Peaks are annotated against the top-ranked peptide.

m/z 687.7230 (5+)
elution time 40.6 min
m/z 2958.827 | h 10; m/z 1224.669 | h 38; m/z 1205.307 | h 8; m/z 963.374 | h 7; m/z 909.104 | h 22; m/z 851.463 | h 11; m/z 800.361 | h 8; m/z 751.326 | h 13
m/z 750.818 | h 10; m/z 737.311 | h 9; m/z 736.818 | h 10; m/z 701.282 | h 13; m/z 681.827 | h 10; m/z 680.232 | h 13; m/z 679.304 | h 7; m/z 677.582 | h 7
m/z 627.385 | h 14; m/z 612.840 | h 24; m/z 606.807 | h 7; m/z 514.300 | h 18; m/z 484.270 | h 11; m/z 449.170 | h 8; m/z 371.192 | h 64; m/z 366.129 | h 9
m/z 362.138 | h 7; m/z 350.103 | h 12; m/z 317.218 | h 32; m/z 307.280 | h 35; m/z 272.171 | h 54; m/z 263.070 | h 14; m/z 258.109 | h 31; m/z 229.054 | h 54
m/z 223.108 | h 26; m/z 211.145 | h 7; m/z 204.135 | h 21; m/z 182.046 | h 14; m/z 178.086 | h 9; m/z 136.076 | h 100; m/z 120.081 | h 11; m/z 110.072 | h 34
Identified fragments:
110.07: immonium H
120.08: immonium F
136.08: immonium Y
211.15: internal PI
223.11: a2
263.07: internal DM[+15.9949]
272.17: y2
350.10: internal SDM[+15.9949]
362.14: internal DM[+15.9949]V
366.13: b3
449.17: internal SDM[+15.9949]V
514.30: y4
612.84: y10²⁺
627.39: y5
851.46: y7
1224.67: y10
Possible identities:
1) YSDM[+15.9949]VVTTEDGHSFHHDHVPIYSHLLEPR [55%]

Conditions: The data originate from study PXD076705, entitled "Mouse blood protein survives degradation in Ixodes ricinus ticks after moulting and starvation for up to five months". The sample material stems from Ixodes ricinus. Conditions of this sample: material: whole tick protein extract (pooled ticks). The digestion used trypsin. Spectra were recorded on Q Exactive HF using HCD fragmentation.